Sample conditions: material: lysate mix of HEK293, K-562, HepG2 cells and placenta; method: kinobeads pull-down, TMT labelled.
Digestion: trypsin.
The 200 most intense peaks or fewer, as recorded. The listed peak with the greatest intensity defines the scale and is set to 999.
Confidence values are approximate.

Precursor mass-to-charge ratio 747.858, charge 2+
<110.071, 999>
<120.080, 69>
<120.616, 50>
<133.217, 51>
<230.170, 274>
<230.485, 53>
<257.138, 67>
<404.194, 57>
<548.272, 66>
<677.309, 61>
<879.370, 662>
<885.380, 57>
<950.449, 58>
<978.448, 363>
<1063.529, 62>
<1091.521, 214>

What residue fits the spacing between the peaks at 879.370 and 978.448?
Gap 99.078: valine (V), residue mass 99.068.

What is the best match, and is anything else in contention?
  [TMT6plex]-ASC[Carbamidomethyl]ESDVLHFT [99%]

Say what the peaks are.
404.194 y(3); 548.272 b(3); 677.309 b(4); 879.370 b(6); 978.448 b(7); 1091.521 b(8); 950.449 a(7); 1063.529 a(8); 110.071 H immonium; 120.080 F immonium; 230.170 cleaved tag